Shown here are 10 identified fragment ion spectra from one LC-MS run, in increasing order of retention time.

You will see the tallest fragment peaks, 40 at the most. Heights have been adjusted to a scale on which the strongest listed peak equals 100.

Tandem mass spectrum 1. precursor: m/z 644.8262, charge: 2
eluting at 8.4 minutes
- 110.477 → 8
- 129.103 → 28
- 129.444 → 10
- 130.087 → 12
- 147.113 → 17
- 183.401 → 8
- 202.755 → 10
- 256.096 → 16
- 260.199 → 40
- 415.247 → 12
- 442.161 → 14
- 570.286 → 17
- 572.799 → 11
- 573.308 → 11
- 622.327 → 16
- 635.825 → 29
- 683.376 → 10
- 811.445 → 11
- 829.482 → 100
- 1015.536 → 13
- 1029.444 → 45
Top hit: GSEGEPQKTDLK 0.90
Assigned peaks:
- 110.477 → 8 ?
- 129.103 → 28 y1-H2O
- 129.444 → 10 ?
- 130.087 → 12 y1-NH3
- 147.113 → 17 y1
- 183.401 → 8 ?
- 202.755 → 10 ?
- 256.096 → 16 b3-H2O
- 260.199 → 40 y2
- 415.247 → 12 y7^2+
- 442.161 → 14 b5-H2O
- 570.286 → 17 ?
- 572.799 → 11 y10^2+
- 573.308 → 11 ?
- 622.327 → 16 ?
- 635.825 → 29 p-H2O^2+
- 683.376 → 10 internal PQKTDL
- 811.445 → 11 ?
- 829.482 → 100 y7
- 1015.536 → 13 y9
- 1029.444 → 45 b10

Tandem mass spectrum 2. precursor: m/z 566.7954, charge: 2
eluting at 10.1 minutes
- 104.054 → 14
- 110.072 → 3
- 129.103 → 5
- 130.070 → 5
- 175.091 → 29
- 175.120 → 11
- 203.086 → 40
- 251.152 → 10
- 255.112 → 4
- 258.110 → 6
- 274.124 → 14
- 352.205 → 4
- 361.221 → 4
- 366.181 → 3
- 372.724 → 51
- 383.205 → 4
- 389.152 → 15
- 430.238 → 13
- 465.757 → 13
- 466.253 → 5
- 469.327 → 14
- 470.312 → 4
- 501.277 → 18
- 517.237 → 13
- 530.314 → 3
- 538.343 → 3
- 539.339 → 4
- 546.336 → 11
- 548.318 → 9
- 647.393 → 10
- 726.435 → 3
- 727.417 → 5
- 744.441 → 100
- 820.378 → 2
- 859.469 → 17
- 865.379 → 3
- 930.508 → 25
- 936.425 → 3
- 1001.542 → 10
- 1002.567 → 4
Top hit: MAADPTGKVSR 0.99
Assigned peaks:
- 104.054 → 14 immonium M
- 110.072 → 3 ?
- 129.103 → 5 ?
- 130.070 → 5 ?
- 175.091 → 29 a2
- 175.120 → 11 y1
- 203.086 → 40 b2
- 251.152 → 10 ?
- 255.112 → 4 ?
- 258.110 → 6 internal AAD
- 274.124 → 14 b3
- 352.205 → 4 ?
- 361.221 → 4 y3
- 366.181 → 3 ?
- 372.724 → 51 y7^2+
- 383.205 → 4 ?
- 389.152 → 15 b4
- 430.238 → 13 y8^2+
- 465.757 → 13 y9^2+
- 466.253 → 5 ?
- 469.327 → 14 ?
- 470.312 → 4 ?
- 501.277 → 18 y10^2+
- 517.237 → 13 ?
- 530.314 → 3 ?
- 538.343 → 3 ?
- 539.339 → 4 ?
- 546.336 → 11 y5
- 548.318 → 9 ?
- 647.393 → 10 y6
- 726.435 → 3 y7-H2O
- 727.417 → 5 y7-NH3
- 744.441 → 100 y7
- 820.378 → 2 ?
- 859.469 → 17 y8
- 865.379 → 3 ?
- 930.508 → 25 y9
- 936.425 → 3 ?
- 1001.542 → 10 y10
- 1002.567 → 4 ?

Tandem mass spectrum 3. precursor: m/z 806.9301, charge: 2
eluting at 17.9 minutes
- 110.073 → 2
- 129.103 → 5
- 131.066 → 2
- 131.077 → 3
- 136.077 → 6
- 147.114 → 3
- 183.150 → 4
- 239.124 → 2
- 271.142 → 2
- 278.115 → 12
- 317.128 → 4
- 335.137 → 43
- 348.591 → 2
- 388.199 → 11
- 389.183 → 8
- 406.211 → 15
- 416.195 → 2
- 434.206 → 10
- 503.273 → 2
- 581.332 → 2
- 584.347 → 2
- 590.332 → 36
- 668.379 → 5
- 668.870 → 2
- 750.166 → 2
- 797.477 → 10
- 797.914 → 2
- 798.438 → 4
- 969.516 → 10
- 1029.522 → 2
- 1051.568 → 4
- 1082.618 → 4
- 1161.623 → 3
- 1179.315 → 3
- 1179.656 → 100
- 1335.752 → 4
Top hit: YNGVPIGDGRPGPVSK 0.90
Assigned peaks:
- 110.073 → 2 ?
- 129.103 → 5 y1-H2O
- 131.066 → 2 ?
- 131.077 → 3 ?
- 136.077 → 6 immonium Y
- 147.114 → 3 y1
- 183.150 → 4 ?
- 239.124 → 2 ?
- 271.142 → 2 internal NGV
- 278.115 → 12 b2
- 317.128 → 4 b3-H2O
- 335.137 → 43 b3
- 348.591 → 2 ?
- 388.199 → 11 ?
- 389.183 → 8 ?
- 406.211 → 15 a4
- 416.195 → 2 b4-H2O
- 434.206 → 10 b4
- 503.273 → 2 ?
- 581.332 → 2 y12-H2O^2+
- 584.347 → 2 y6
- 590.332 → 36 y12^2+
- 668.379 → 5 y14^2+
- 668.870 → 2 ?
- 750.166 → 2 ?
- 797.477 → 10 y8
- 797.914 → 2 ?
- 798.438 → 4 ?
- 969.516 → 10 y10
- 1029.522 → 2 b10
- 1051.568 → 4 ?
- 1082.618 → 4 y11
- 1161.623 → 3 ?
- 1179.315 → 3 ?
- 1179.656 → 100 y12
- 1335.752 → 4 y14

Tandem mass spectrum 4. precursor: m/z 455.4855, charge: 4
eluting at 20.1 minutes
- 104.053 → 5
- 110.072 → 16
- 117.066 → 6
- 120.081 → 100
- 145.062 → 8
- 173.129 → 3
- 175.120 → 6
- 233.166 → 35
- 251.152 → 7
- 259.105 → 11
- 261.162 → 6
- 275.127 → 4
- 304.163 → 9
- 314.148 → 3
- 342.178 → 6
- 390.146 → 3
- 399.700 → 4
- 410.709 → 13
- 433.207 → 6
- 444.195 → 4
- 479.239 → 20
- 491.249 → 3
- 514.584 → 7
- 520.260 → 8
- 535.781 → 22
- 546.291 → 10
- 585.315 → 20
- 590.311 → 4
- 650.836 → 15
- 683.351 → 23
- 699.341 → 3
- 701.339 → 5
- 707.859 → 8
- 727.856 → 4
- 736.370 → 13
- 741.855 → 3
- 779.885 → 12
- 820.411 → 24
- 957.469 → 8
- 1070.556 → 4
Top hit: FLSGNMVLHHHLEER 0.99
Assigned peaks:
- 104.053 → 5 immonium M
- 110.072 → 16 immonium H
- 117.066 → 6 internal SG-CO
- 120.081 → 100 immonium F
- 145.062 → 8 internal SG
- 173.129 → 3 ?
- 175.120 → 6 y1
- 233.166 → 35 a2
- 251.152 → 7 internal LH
- 259.105 → 11 internal SGN
- 261.162 → 6 b2
- 275.127 → 4 internal HH
- 304.163 → 9 y2
- 314.148 → 3 ?
- 342.178 → 6 y5^2+
- 390.146 → 3 internal SGNM
- 399.700 → 4 ?
- 410.709 → 13 y6^2+
- 433.207 → 6 y3
- 444.195 → 4 ?
- 479.239 → 20 y7^2+
- 491.249 → 3 y12^3+
- 514.584 → 7 ?
- 520.260 → 8 y13^3+
- 535.781 → 22 y8^2+
- 546.291 → 10 y4
- 585.315 → 20 y9^2+
- 590.311 → 4 ?
- 650.836 → 15 y10^2+
- 683.351 → 23 y5
- 699.341 → 3 y11-NH3^2+
- 701.339 → 5 ?
- 707.859 → 8 y11^2+
- 727.856 → 4 y12-NH3^2+
- 736.370 → 13 y12^2+
- 741.855 → 3 ?
- 779.885 → 12 y13^2+
- 820.411 → 24 y6
- 957.469 → 8 y7
- 1070.556 → 4 y8

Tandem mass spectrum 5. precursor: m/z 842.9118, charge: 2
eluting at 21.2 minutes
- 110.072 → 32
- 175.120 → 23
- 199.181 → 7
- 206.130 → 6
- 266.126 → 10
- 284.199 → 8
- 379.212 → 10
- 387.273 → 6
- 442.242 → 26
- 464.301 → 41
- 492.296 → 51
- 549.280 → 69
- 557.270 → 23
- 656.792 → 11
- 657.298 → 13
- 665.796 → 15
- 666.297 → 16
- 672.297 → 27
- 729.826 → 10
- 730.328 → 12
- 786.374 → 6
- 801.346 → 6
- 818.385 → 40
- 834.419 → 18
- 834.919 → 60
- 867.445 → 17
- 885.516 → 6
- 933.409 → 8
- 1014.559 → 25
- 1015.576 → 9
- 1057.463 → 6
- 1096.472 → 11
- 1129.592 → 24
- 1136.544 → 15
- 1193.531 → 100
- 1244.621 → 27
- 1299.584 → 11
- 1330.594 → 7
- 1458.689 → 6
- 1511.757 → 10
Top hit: LLGAHPYDGPDGPGYR 0.99
Assigned peaks:
- 110.072 → 32 immonium H
- 175.120 → 23 y1
- 199.181 → 7 a2
- 206.130 → 6 ?
- 266.126 → 10 internal GAH
- 284.199 → 8 b3
- 379.212 → 10 internal LGAH
- 387.273 → 6 ?
- 442.242 → 26 ?
- 464.301 → 41 a5
- 492.296 → 51 b5
- 549.280 → 69 y5
- 557.270 → 23 ?
- 656.792 → 11 y12-H2O^2+
- 657.298 → 13 y12-H2O^2+ 13C
- 665.796 → 15 y12^2+
- 666.297 → 16 y12^2+ 13C
- 672.297 → 27 ?
- 729.826 → 10 y14^2+
- 730.328 → 12 y14^2+ 13C
- 786.374 → 6 y15^2+
- 801.346 → 6 y8-NH3
- 818.385 → 40 y8
- 834.419 → 18 ?
- 834.919 → 60 ?
- 867.445 → 17 b8
- 885.516 → 6 ?
- 933.409 → 8 y9
- 1014.559 → 25 ?
- 1015.576 → 9 ?
- 1057.463 → 6 ?
- 1096.472 → 11 y10
- 1129.592 → 24 ?
- 1136.544 → 15 b11
- 1193.531 → 100 y11
- 1244.621 → 27 ?
- 1299.584 → 11 ?
- 1330.594 → 7 y12
- 1458.689 → 6 ?
- 1511.757 → 10 ?

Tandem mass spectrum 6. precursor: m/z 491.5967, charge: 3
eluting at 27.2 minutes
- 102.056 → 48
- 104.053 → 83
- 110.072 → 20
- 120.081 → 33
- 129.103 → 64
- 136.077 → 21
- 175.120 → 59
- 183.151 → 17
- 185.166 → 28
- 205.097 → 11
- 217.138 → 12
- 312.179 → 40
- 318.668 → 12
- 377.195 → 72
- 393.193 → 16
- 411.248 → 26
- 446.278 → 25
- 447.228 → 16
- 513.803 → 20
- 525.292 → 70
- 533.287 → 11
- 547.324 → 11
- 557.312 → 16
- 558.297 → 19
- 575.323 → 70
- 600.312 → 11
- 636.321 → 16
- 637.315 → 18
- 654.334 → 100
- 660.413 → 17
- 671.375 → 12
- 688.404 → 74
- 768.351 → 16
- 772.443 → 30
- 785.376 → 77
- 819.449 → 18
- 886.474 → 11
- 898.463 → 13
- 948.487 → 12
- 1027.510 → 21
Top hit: KGFIEIMENVHR 0.99
Assigned peaks:
- 102.056 → 48 immonium E
- 104.053 → 83 immonium M
- 110.072 → 20 immonium H
- 120.081 → 33 immonium F
- 129.103 → 64 ?
- 136.077 → 21 ?
- 175.120 → 59 y1
- 183.151 → 17 ?
- 185.166 → 28 ?
- 205.097 → 11 internal GF
- 217.138 → 12 ?
- 312.179 → 40 y2
- 318.668 → 12 y5-H2O^2+
- 377.195 → 72 ?
- 393.193 → 16 y6^2+
- 411.248 → 26 y3
- 446.278 → 25 b4
- 447.228 → 16 internal GFIE
- 513.803 → 20 ?
- 525.292 → 70 y4
- 533.287 → 11 ?
- 547.324 → 11 a5
- 557.312 → 16 b5-H2O
- 558.297 → 19 b5-NH3
- 575.323 → 70 b5
- 600.312 → 11 ?
- 636.321 → 16 y5-H2O
- 637.315 → 18 y5-NH3
- 654.334 → 100 y5
- 660.413 → 17 a6
- 671.375 → 12 b6-NH3
- 688.404 → 74 b6
- 768.351 → 16 y6-NH3
- 772.443 → 30 ?
- 785.376 → 77 y6
- 819.449 → 18 b7
- 886.474 → 11 ?
- 898.463 → 13 y7
- 948.487 → 12 b8
- 1027.510 → 21 y8

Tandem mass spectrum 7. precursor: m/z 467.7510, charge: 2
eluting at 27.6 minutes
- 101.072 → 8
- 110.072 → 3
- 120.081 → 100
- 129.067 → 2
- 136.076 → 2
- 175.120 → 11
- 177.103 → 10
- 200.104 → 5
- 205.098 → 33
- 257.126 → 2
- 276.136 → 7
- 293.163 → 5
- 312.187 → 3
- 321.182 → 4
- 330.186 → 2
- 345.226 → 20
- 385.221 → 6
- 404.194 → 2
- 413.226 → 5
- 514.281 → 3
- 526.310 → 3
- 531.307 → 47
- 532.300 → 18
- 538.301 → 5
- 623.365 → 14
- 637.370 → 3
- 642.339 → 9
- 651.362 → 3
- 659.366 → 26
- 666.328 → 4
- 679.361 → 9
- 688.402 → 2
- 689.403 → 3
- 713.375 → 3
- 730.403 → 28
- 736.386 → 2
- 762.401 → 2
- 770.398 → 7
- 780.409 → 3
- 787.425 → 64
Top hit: FGAQWGIR 0.99
Assigned peaks:
- 101.072 → 8 immonium Q
- 110.072 → 3 ?
- 120.081 → 100 immonium F
- 129.067 → 2 internal GA
- 136.076 → 2 ?
- 175.120 → 11 y1
- 177.103 → 10 a2
- 200.104 → 5 internal AQ
- 205.098 → 33 b2
- 257.126 → 2 internal GAQ
- 276.136 → 7 b3
- 293.163 → 5 ?
- 312.187 → 3 ?
- 321.182 → 4 ?
- 330.186 → 2 y5^2+
- 345.226 → 20 y3
- 385.221 → 6 ?
- 404.194 → 2 b4
- 413.226 → 5 ?
- 514.281 → 3 y4-NH3
- 526.310 → 3 ?
- 531.307 → 47 y4
- 532.300 → 18 ?
- 538.301 → 5 ?
- 623.365 → 14 ?
- 637.370 → 3 ?
- 642.339 → 9 y5-NH3
- 651.362 → 3 ?
- 659.366 → 26 y5
- 666.328 → 4 ?
- 679.361 → 9 ?
- 688.402 → 2 ?
- 689.403 → 3 ?
- 713.375 → 3 y6-NH3
- 730.403 → 28 y6
- 736.386 → 2 ?
- 762.401 → 2 ?
- 770.398 → 7 y7-NH3
- 780.409 → 3 ?
- 787.425 → 64 y7
Probable co-eluting peptide: RLDFFTPLHTR, charge 3, m/z 468.26; its peaks: b3 385.22, y3 413.23, y4 526.31, y5 623.37, b5 679.36, b6 780.41

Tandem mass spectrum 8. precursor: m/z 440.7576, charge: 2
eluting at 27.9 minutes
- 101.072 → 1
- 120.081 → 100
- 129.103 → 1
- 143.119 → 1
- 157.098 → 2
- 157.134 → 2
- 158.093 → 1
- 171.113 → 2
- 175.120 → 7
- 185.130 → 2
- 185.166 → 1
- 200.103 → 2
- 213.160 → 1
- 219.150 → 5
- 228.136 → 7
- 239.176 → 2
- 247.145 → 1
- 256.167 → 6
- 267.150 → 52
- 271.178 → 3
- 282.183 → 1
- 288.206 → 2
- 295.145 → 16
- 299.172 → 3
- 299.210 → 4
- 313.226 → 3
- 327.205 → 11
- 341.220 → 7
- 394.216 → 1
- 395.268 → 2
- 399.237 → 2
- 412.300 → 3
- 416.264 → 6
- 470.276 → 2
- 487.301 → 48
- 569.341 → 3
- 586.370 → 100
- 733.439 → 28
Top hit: FFVAQLR 0.99
Assigned peaks:
- 101.072 → 1 immonium Q
- 120.081 → 100 immonium F
- 129.103 → 1 ?
- 143.119 → 1 internal VA-CO
- 157.098 → 2 ?
- 157.134 → 2 ?
- 158.093 → 1 y1-NH3
- 171.113 → 2 internal VA
- 175.120 → 7 y1
- 185.130 → 2 ?
- 185.166 → 1 ?
- 200.103 → 2 internal AQ
- 213.160 → 1 ?
- 219.150 → 5 internal FV-CO
- 228.136 → 7 ?
- 239.176 → 2 ?
- 247.145 → 1 internal FV
- 256.167 → 6 ?
- 267.150 → 52 a2
- 271.178 → 3 y2-NH3
- 282.183 → 1 ?
- 288.206 → 2 y2
- 295.145 → 16 b2
- 299.172 → 3 internal VAQ
- 299.210 → 4 ?
- 313.226 → 3 ?
- 327.205 → 11 ?
- 341.220 → 7 ?
- 394.216 → 1 b3
- 395.268 → 2 ?
- 399.237 → 2 y3-NH3
- 412.300 → 3 ?
- 416.264 → 6 y3
- 470.276 → 2 y4-NH3
- 487.301 → 48 y4
- 569.341 → 3 y5-NH3
- 586.370 → 100 y5
- 733.439 → 28 y6

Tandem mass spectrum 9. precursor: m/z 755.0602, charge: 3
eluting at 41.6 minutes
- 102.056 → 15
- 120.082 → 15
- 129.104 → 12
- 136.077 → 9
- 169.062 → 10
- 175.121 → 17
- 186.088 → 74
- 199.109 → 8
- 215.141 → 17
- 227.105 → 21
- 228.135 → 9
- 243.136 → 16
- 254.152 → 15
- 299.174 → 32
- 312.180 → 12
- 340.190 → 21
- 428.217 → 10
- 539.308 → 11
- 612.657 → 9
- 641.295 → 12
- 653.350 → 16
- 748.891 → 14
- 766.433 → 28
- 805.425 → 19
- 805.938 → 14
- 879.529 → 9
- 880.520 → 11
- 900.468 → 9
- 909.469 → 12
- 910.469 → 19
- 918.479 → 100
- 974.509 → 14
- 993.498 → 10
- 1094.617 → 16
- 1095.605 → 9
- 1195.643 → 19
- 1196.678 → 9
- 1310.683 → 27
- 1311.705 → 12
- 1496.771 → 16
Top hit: ANLEPELWDTSQILNNLHR 0.99
Assigned peaks:
- 102.056 → 15 immonium E
- 120.082 → 15 ?
- 129.104 → 12 ?
- 136.077 → 9 ?
- 169.062 → 10 b2-NH3
- 175.121 → 17 y1
- 186.088 → 74 b2
- 199.109 → 8 internal EP-CO
- 215.141 → 17 internal LE-CO
- 227.105 → 21 internal EP
- 228.135 → 9 internal NL
- 243.136 → 16 internal LE
- 254.152 → 15 ?
- 299.174 → 32 b3
- 312.180 → 12 y2
- 340.190 → 21 internal LEP
- 428.217 → 10 b4
- 539.308 → 11 y4
- 612.657 → 9 ?
- 641.295 → 12 internal PELWD
- 653.350 → 16 y5
- 748.891 → 14 y12^2+
- 766.433 → 28 y6
- 805.425 → 19 y13^2+
- 805.938 → 14 ?
- 879.529 → 9 y7
- 880.520 → 11 ?
- 900.468 → 9 ?
- 909.469 → 12 y15-H2O^2+
- 910.469 → 19 ?
- 918.479 → 100 y15^2+
- 974.509 → 14 ?
- 993.498 → 10 ?
- 1094.617 → 16 y9
- 1095.605 → 9 ?
- 1195.643 → 19 y10
- 1196.678 → 9 ?
- 1310.683 → 27 y11
- 1311.705 → 12 ?
- 1496.771 → 16 y12

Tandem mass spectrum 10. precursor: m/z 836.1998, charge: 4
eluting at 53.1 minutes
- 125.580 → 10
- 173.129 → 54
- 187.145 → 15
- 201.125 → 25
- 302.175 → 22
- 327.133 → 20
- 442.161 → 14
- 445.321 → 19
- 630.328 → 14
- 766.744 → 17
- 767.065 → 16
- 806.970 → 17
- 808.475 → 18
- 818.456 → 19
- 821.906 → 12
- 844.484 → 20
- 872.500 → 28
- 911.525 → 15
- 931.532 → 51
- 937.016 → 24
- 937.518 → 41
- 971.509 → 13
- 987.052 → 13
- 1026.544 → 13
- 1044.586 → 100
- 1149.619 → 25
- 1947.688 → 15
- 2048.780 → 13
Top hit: SLTIDKTAVDPNDVEMLQDLVLSAVNDGIKK 0.90
Assigned peaks:
- 125.580 → 10 ?
- 173.129 → 54 a2
- 187.145 → 15 ?
- 201.125 → 25 b2
- 302.175 → 22 b3
- 327.133 → 20 internal DPN
- 442.161 → 14 internal DPND
- 445.321 → 19 y4
- 630.328 → 14 ?
- 766.744 → 17 y21^3+
- 767.065 → 16 ?
- 806.970 → 17 y15^2+
- 808.475 → 18 ?
- 818.456 → 19 ?
- 821.906 → 12 ?
- 844.484 → 20 y8
- 872.500 → 28 y16^2+
- 911.525 → 15 b9-H2O
- 931.532 → 51 y9
- 937.016 → 24 y17^2+
- 937.518 → 41 y17^2+ 13C
- 971.509 → 13 ?
- 987.052 → 13 ?
- 1026.544 → 13 b10-H2O
- 1044.586 → 100 y10
- 1149.619 → 25 y21^2+
- 1947.688 → 15 ?
- 2048.780 → 13 ?

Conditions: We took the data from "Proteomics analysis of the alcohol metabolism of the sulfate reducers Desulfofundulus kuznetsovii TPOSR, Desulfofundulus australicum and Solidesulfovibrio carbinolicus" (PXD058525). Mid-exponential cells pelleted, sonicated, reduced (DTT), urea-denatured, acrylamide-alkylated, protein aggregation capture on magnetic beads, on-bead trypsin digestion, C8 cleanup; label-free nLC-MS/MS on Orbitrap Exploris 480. The sample: material: cells; genotype: wild type; treatment: electron donor: methanol; dose: 20 mM; medium: sulfate basal medium with cobalt and vitamin B12; time: mid-exponential phase. Digestion protease: trypsin. MS instrument: Orbitrap Exploris 480 | fragmentation: HCD.